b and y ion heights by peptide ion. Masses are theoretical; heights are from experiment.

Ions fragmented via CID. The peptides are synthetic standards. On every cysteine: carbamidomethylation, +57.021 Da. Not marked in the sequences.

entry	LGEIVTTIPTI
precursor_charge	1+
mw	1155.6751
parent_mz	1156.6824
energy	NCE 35
(413.239 m/z, 7) = b4
(443.286 m/z, 2) = y4
(512.308 m/z, 11) = b5
(613.356 m/z, 6) = b6
(645.382 m/z, 6) = y6
(714.403 m/z, 30) = b7
(744.450 m/z, 2) = y7
(827.487 m/z, 100) = b8
(924.540 m/z, 4) = b9
(1025.588 m/z, 13) = b10
(1043.598 m/z, 7) = y10

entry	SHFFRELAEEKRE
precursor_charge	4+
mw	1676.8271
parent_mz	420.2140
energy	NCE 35
(216.632 m/z, 3) = y3++
(225.098 m/z, 13) = b2
(225.784 m/z, 2) = b5+++
(281.153 m/z, 15) = y4++
(304.162 m/z, 3) = y2
(338.172 m/z, 1) = b5++
(372.167 m/z, 3) = b3
(381.193 m/z, 2) = y6++
(387.207 m/z, 2) = y9+++
(402.693 m/z, 3) = b6++
(432.257 m/z, 3) = y3
(436.230 m/z, 9) = y10+++
(437.735 m/z, 2) = y7++
(459.235 m/z, 5) = b7++
(485.253 m/z, 100) = y11+++
(494.754 m/z, 8) = b8++
(502.256 m/z, 2) = y8++
(510.932 m/z, 3) = b12+++
(530.939 m/z, 9) = y12+++
(559.275 m/z, 18) = b9++
(561.299 m/z, 3) = y4
(580.307 m/z, 3) = y9++
(623.796 m/z, 2) = b10++
(653.841 m/z, 2) = y10++
(690.342 m/z, 2) = y5

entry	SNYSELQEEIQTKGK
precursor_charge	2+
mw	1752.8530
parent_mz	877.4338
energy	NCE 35
(332.229 m/z, 9) = y3
(365.146 m/z, 14) = b3
(433.277 m/z, 33) = y4
(452.178 m/z, 3) = b4
(530.785 m/z, 5) = y9++
(561.336 m/z, 28) = y5
(581.220 m/z, 10) = b5
(587.327 m/z, 10) = y10++
(651.849 m/z, 9) = y11++
(674.420 m/z, 38) = y6
(694.304 m/z, 21) = b6
(695.365 m/z, 55) = y12++
(776.896 m/z, 91) = y13++
(803.462 m/z, 74) = y7
(804.381 m/z, 19) = b14++
(822.363 m/z, 19) = b7
(833.918 m/z, 12) = y14++
(932.505 m/z, 100) = y8
(951.405 m/z, 16) = b8
(1060.563 m/z, 88) = y9
(1080.448 m/z, 22) = b9
(1173.647 m/z, 98) = y10
(1193.532 m/z, 26) = b10
(1302.690 m/z, 38) = y11
(1321.591 m/z, 14) = b11
(1389.722 m/z, 34) = y12
(1422.638 m/z, 14) = b12
(1550.733 m/z, 9) = b13
(1552.785 m/z, 7) = y13
(1607.755 m/z, 14) = b14

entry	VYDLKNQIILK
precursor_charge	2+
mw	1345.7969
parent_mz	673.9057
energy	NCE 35
(260.197 m/z, 24) = y2
(263.139 m/z, 16) = b2
(310.176 m/z, 1) = b5++
(364.737 m/z, 1) = y6++
(367.198 m/z, 1) = b6++
(373.281 m/z, 22) = y3
(378.166 m/z, 86) = b3
(428.784 m/z, 16) = y7++
(431.227 m/z, 7) = b7++
(485.326 m/z, 84) = y8++
(487.769 m/z, 12) = b8++
(491.250 m/z, 18) = b4
(542.840 m/z, 100) = y9++
(544.311 m/z, 14) = b9++
(600.853 m/z, 6) = b10++
(614.424 m/z, 17) = y5
(619.345 m/z, 8) = b5
(624.372 m/z, 80) = y10++
(728.466 m/z, 95) = y6
(733.388 m/z, 9) = b6
(856.561 m/z, 70) = y7
(861.446 m/z, 14) = b7
(969.646 m/z, 40) = y8
(974.531 m/z, 27) = b8
(1084.672 m/z, 47) = y9
(1087.615 m/z, 45) = b9
(1200.699 m/z, 26) = b10
(1247.736 m/z, 1) = y10

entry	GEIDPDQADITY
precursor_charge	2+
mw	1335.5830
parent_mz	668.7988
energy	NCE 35
(283.129 m/z, 63) = y2
(300.155 m/z, 15) = b3
(396.213 m/z, 10) = y3
(415.182 m/z, 51) = b4
(511.240 m/z, 25) = y4
(512.235 m/z, 11) = b5
(582.277 m/z, 56) = y5
(627.262 m/z, 10) = b6
(710.336 m/z, 7) = y6
(755.321 m/z, 55) = b7
(825.362 m/z, 6) = y7
(826.358 m/z, 48) = b8
(922.415 m/z, 100) = y8
(941.385 m/z, 19) = b9
(1037.442 m/z, 42) = y9
(1054.469 m/z, 93) = b10
(1150.526 m/z, 1) = y10
(1155.516 m/z, 65) = b11

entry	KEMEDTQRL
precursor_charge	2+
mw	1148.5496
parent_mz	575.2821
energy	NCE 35
(258.145 m/z, 5) = b2
(288.203 m/z, 2) = y2
(316.672 m/z, 3) = y5++
(367.655 m/z, 7) = b6++
(381.193 m/z, 2) = y6++
(389.185 m/z, 8) = b3
(416.262 m/z, 5) = y3
(446.713 m/z, 5) = y7++
(509.735 m/z, 87) = b8++
(511.235 m/z, 25) = y8++
(517.309 m/z, 74) = y4
(518.228 m/z, 49) = b4
(632.336 m/z, 40) = y5
(633.255 m/z, 37) = b5
(734.303 m/z, 2) = b6
(761.379 m/z, 35) = y6
(862.361 m/z, 2) = b7
(892.419 m/z, 100) = y7
(1021.462 m/z, 66) = y8

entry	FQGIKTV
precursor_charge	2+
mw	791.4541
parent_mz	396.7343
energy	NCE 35
(118.086 m/z, 1) = y1
(219.134 m/z, 3) = y2
(259.171 m/z, 15) = y5++
(276.134 m/z, 51) = b2
(323.200 m/z, 3) = y6++
(333.156 m/z, 3) = b3
(338.195 m/z, 6) = b6++
(347.229 m/z, 7) = y3
(446.240 m/z, 4) = b4
(460.313 m/z, 3) = y4
(517.334 m/z, 100) = y5
(574.335 m/z, 2) = b5
(645.393 m/z, 2) = y6
(675.382 m/z, 4) = b6

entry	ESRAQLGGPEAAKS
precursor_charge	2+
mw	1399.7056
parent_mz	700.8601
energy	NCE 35
(234.145 m/z, 3) = y2
(305.182 m/z, 3) = y3
(373.183 m/z, 4) = b3
(376.219 m/z, 6) = y4
(400.206 m/z, 4) = b8++
(415.224 m/z, 1) = y9++
(444.220 m/z, 100) = b4
(448.733 m/z, 1) = b9++
(479.254 m/z, 1) = y10++
(505.262 m/z, 6) = y5
(513.254 m/z, 4) = b10++
(514.772 m/z, 4) = y11++
(548.773 m/z, 10) = b11++
(572.279 m/z, 25) = b5
(584.291 m/z, 9) = b12++
(592.823 m/z, 9) = y12++
(602.314 m/z, 7) = y6
(636.339 m/z, 47) = y13++
(648.339 m/z, 21) = b13++
(659.336 m/z, 15) = y7
(685.363 m/z, 16) = b6
(716.357 m/z, 7) = y8
(742.384 m/z, 10) = b7
(799.406 m/z, 13) = b8
(829.441 m/z, 9) = y9
(896.458 m/z, 7) = b9
(957.500 m/z, 7) = y10
(1025.501 m/z, 18) = b10
(1028.537 m/z, 4) = y11
(1096.538 m/z, 19) = b11
(1167.575 m/z, 51) = b12

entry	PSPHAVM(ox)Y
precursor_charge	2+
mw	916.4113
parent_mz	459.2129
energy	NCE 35
(182.081 m/z, 12) = y1
(185.092 m/z, 9) = b2
(245.624 m/z, 2) = b5++
(295.158 m/z, 11) = b6++
(318.644 m/z, 8) = y5++
(329.117 m/z, 58) = y2
(367.171 m/z, 1) = y6++
(368.676 m/z, 100) = b7++
(419.204 m/z, 27) = b4
(428.185 m/z, 14) = y3
(490.241 m/z, 18) = b5
(499.222 m/z, 12) = y4
(589.309 m/z, 54) = b6
(636.281 m/z, 6) = y5
(733.334 m/z, 23) = y6
(736.345 m/z, 12) = b7
(820.366 m/z, 4) = y7

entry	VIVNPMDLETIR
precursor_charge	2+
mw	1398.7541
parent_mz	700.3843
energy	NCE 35
(213.160 m/z, 7) = b2
(288.203 m/z, 2) = y2
(312.228 m/z, 7) = b3
(389.251 m/z, 7) = y3
(426.271 m/z, 15) = b4
(487.752 m/z, 34) = y8++
(518.293 m/z, 10) = y4
(523.324 m/z, 1) = b5
(544.774 m/z, 16) = y9++
(594.308 m/z, 30) = y10++
(631.377 m/z, 8) = y5
(650.850 m/z, 3) = y11++
(654.364 m/z, 2) = b6
(746.404 m/z, 8) = y6
(769.391 m/z, 3) = b7
(877.445 m/z, 5) = y7
(882.475 m/z, 4) = b8
(974.498 m/z, 100) = y8
(1011.518 m/z, 3) = b9
(1088.541 m/z, 43) = y9
(1187.609 m/z, 30) = y10
(1225.650 m/z, 1) = b11

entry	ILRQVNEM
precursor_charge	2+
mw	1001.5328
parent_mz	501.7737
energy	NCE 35
(150.058 m/z, 8) = y1
(279.101 m/z, 9) = y2
(388.690 m/z, 2) = y6++
(393.144 m/z, 2) = y3
(427.248 m/z, 100) = b7++
(445.232 m/z, 4) = y7++
(492.212 m/z, 30) = y4
(610.404 m/z, 5) = b5
(724.446 m/z, 14) = b6
(776.372 m/z, 1) = y6
(853.489 m/z, 16) = b7